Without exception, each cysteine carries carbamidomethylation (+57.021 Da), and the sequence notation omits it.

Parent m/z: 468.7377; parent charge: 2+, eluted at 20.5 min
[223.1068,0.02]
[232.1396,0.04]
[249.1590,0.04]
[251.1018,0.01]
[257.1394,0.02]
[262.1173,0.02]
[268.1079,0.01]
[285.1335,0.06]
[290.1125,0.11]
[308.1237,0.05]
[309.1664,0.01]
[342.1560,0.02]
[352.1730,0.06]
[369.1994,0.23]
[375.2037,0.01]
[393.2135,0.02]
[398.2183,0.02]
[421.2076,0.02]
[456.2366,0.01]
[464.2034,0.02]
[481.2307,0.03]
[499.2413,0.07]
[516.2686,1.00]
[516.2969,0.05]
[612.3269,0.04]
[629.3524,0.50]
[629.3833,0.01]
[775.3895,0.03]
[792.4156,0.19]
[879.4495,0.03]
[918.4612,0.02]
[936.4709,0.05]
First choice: GSYIFHGR
Est. probability: 0.99
PTMs: none
Elemental formula: C43H61N13O11
Error: -0.5 ppm
Explained intensity: 92%
Backbone bonds with an ion: 6 of 7
Species: Caulobacter vibrioides
Order not fixed by the main ion series: G7-R8
Peak identities: 223.1068 (internal-SY-CO), 232.1396 (y2), 251.1018 (internal-SY), 257.1394 (internal-FH-CO), 285.1335 (internal-FH), 290.1125 (b3-H2O), 308.1237 (b3), 342.1560 (internal-FHG), 352.1730 (y3-NH3), 369.1994 (y3), 393.2135 (a4), 398.2183 (internal-IFH), 421.2076 (b4), 499.2413 (y4-NH3), 516.2686 (y4), 612.3269 (y5-NH3), 629.3524 (y5), 775.3895 (y6-NH3), 792.4156 (y6), 879.4495 (y7), 936.4709 (parent)

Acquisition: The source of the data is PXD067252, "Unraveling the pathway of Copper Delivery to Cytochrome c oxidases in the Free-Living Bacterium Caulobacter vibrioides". Sample from Caulobacter vibrioides NA1000. Conditions of this sample: strain: NA1000; material: whole cells. Proteins were cut into peptides with trypsin. Note that the instrument was timsTOF Pro.